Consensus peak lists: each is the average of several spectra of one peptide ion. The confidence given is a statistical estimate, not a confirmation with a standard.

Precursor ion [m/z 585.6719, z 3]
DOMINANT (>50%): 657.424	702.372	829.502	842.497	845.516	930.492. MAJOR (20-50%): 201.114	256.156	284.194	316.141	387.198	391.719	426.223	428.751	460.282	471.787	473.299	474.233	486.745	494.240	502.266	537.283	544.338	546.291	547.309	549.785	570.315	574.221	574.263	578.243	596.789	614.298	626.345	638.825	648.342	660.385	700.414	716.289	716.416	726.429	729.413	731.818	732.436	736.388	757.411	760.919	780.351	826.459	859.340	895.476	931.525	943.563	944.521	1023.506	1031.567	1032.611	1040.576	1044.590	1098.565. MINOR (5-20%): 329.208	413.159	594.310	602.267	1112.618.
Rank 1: VVEVAQVTSNALALVNK
P(correct): 0.90
Alternatives: nothing close
Elemental formula: C77H135N21O25
Theoretical neutral mass: 1753.9938 Da
Bond coverage: 6 of 16
Order not shown by the fragments: V1-Q6, V7-T8, N10-A11, L14-K17
Peak identities:
y4: 473.299
y5: 544.338
y6: 657.424
y6^2+: 329.208
y8: 842.497
b6: 626.345
b8: 826.459
b11: 1098.565
y11-NH3: 1112.618
b9-H2O: 895.476

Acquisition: This sample is of Zea mays origin. Precursor fragmentation: CID.